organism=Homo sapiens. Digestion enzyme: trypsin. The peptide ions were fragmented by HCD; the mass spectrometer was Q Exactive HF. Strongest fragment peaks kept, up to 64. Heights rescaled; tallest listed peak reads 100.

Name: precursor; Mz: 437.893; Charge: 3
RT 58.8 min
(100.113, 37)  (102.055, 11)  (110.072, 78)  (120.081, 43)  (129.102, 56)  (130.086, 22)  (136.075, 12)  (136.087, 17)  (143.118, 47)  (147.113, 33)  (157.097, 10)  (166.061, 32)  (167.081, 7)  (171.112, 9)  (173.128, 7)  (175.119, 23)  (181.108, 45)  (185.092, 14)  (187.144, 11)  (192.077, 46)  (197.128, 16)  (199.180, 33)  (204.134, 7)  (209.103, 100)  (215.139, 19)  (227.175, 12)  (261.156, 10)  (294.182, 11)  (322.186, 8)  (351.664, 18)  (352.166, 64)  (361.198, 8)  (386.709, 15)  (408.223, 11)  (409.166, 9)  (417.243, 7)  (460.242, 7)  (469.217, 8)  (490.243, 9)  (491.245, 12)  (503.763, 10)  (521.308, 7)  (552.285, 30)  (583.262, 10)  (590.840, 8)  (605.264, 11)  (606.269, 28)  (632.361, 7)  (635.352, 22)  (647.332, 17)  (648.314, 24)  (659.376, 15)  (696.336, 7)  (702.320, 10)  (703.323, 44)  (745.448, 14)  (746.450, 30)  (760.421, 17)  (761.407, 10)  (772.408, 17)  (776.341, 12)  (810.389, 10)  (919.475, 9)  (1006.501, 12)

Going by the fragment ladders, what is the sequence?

Precursor m/z = 437.893, charge = 3+, neutral mass = 1310.657 Da.

y series, reading in from the C-terminus, initial value water plus a proton (19.018):
y1 147.113: +128.095 = K
y2 294.182: +147.069 = F
y3 408.223: +114.041 = N
y4 521.308: +113.085 = L/I
y5 635.352: +114.044 = N
y6 772.408: +137.056 = H
y7 919.475: +147.067 = F
y8 1006.501: +87.026 = S
Whole peptide (MH+) minus the last y ion: 305.16 = a gap of unknown composition

These steps get as far as {305.16}SFHNLNFK, leaving the gaps open. Any L could be I.

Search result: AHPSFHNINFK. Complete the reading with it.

305.16 Da is AHP, whose residues add up to 305.149.
The whole peptide comes to 1310.652 Da, against 1310.657 measured.

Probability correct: 99%
Annotation:
- y(1), 147.113
- y(2), 294.182
- y(3), 408.223
- y(4), 521.308
- y(4)++, 261.156
- y(5), 635.352
- y(6), 772.408
- y(6)++, 386.709
- y(7), 919.475
- y(7)++, 460.242
- y(8), 1006.501
- y(8)++, 503.763
- y(9)++, 552.285
- b(2), 209.103
- y(1)-H2O, 129.102
- y(1)-NH3, 130.086
- a(2), 181.108
- internal HPSF, 469.217
- internal PSFHN, 583.262
- imm(H), 110.072
- imm(F), 120.081